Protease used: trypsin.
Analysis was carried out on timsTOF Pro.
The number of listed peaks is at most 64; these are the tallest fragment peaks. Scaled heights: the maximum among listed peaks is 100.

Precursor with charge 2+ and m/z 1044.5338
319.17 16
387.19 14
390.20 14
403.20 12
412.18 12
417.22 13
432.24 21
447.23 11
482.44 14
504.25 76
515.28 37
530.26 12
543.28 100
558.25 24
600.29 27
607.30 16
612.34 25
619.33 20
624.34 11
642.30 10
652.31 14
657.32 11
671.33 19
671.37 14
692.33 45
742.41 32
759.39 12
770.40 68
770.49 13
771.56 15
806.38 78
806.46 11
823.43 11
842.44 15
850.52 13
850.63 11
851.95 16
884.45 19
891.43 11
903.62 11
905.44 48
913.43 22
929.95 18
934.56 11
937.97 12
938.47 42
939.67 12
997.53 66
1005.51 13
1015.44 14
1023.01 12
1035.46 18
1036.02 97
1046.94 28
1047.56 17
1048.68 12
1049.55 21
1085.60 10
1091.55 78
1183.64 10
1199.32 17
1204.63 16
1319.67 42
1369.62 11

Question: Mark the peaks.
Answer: 319.17 y3, 387.19 b4, 390.20 y4, 447.23 y5, 504.25 y6, 515.28 a6, 543.28 b6, 600.29 b7, 671.33 b8, 692.33 y8, 742.41 a9, 770.40 b9, 806.38 y9, 842.44 y19-H2O^2, 884.45 b10, 905.44 y10, 997.53 b11, 1036.02 precursor-NH3^2, 1091.55 y12, 1183.64 b13, 1204.63 y13

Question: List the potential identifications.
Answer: LTGDGVGAVNISVVNSTGGAGSR [99%]